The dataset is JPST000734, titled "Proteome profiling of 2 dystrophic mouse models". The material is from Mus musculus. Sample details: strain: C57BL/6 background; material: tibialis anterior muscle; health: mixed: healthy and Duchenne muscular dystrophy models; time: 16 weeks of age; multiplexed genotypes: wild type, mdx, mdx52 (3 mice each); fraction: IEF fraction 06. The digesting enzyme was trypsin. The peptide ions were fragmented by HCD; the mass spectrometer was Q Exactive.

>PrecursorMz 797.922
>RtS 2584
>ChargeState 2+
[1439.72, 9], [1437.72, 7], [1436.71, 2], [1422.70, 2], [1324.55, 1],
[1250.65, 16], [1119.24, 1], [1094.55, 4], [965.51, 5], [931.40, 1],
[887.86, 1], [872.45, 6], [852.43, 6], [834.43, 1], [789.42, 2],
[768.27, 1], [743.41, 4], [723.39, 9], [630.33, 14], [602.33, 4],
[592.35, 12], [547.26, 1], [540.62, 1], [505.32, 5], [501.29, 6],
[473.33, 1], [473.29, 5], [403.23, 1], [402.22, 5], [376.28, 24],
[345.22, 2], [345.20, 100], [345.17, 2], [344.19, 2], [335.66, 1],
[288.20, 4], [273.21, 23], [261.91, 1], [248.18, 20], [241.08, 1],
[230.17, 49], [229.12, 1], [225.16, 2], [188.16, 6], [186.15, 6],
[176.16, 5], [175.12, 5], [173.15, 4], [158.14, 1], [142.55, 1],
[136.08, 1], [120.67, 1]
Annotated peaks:
376.28	y1 +K(+229.16)
505.32	y2 +E
592.35	y3 +S
723.39	y4 +M
852.43	y5 +E
965.51	y6 +I
1094.55	y7 +E
1250.65	y9 +GV
345.20	b1 +(+229.16)-N(+0.98)
402.22	b2 +G
501.29	b3 +V
630.33	b4 +E
743.41	b5 +I
872.45	b6 +E
834.43	y5-H2O
473.29	a3
602.33	a4
789.42	parent-NH3++
229.12	int VE
230.17	intact tag
Top hit: (+229.16)-N(+0.98)GVEIEMSEK(+229.16) - near certain, 99%
Modified residues: a TMT 6/10/11-plex tag on the N-terminus, deamidation on N1 and a TMT 6/10/11-plex tag on K10
Chemical formula: C62[13C]8H117N13[15N]2O24S
Bond coverage: 9 of 9
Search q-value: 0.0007
Residues the ladder does not order: none